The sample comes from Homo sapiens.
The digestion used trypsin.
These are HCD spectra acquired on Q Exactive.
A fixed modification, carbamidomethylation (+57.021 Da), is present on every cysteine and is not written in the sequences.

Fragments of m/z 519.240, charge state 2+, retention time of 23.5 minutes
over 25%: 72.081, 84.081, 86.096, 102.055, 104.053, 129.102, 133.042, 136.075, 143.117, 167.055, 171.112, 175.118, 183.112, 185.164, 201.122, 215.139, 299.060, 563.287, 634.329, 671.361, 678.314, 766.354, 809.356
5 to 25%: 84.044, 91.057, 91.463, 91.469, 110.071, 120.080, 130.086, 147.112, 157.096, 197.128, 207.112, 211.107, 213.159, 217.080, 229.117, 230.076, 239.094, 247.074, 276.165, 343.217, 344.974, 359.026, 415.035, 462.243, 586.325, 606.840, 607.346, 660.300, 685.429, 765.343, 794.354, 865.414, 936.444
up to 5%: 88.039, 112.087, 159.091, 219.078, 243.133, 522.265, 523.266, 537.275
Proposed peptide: EVMDTWTR
Certainty: 0.99
Monoisotopic mass: 1036.4648 Da
Explained intensity: 37%
Protein match: Glutamyl aminopeptidase (ENPEP, Q07075)
Location: 533-540
Ion assignments:
| m/z | ion |
|---|---|
| 72.081 | imm(V) |
| 84.044 | imm(E-H2O) |
| 88.039 | imm(D) |
| 102.055 | a1 |
| 104.053 | imm(M) |
| 112.087 | imm(R-NH3) |
| 159.091 | imm(W) |
| 175.118 | y1 |
| 201.122 | a2 |
| 211.107 | b2-H2O |
| 229.117 | b2 |
| 276.165 | y2 |
| 462.243 | y3 |
| 563.287 | y4 |
| 660.300 | y5-H2O |
| 678.314 | y5 |
| 809.356 | y6 |